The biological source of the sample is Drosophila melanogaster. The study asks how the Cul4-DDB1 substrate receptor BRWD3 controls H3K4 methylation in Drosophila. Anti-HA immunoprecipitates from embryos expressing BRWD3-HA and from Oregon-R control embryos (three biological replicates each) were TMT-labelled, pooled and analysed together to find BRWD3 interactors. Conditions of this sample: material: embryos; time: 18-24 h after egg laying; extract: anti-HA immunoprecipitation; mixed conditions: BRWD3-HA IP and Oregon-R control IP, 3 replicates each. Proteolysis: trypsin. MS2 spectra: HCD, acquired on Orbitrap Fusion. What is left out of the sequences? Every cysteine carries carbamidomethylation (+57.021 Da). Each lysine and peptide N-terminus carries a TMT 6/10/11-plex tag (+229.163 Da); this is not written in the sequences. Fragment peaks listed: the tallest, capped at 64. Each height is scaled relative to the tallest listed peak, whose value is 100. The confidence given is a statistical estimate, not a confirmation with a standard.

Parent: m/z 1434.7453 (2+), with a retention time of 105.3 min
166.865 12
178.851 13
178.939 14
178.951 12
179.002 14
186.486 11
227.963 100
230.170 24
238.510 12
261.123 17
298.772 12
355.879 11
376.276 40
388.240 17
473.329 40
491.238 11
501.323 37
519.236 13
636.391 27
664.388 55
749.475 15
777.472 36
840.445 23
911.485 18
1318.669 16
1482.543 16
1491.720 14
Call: GTLYIPYAEIAEPFYAWYDK [0.90]
Modifications: only the fixed ones; Formula: C135[13C]8H200N24[15N]2O36; Calculated mass: 2867.4828 Da; Mass error: -2.3 ppm; Matched intensity: 58%; Backbone bonds with an ion: 8 of 19; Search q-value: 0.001; Protein: 26-29kD-proteinase (CtsK1, Q9V3U6); Position in protein: 33-52; Stretches of unproven order: G1-T2, P6-E12, P13-Y15, W17-D19
Annotation:
166.865 12 n/a
178.851 13 n/a
178.939 14 n/a
178.951 12 n/a
179.002 14 n/a
186.486 11 n/a
227.963 100 n/a
230.170 24 cleaved tag
238.510 12 n/a
261.123 17 internal PY
298.772 12 n/a
355.879 11 n/a
376.276 40 y1
388.240 17 b2
473.329 40 a3
491.238 11 n/a
501.323 37 b3
519.236 13 n/a
636.391 27 a4
664.388 55 b4
749.475 15 a5
777.472 36 b5
840.445 23 y4
911.485 18 y5
1318.669 16 y8
1482.543 16 n/a
1491.720 14 n/a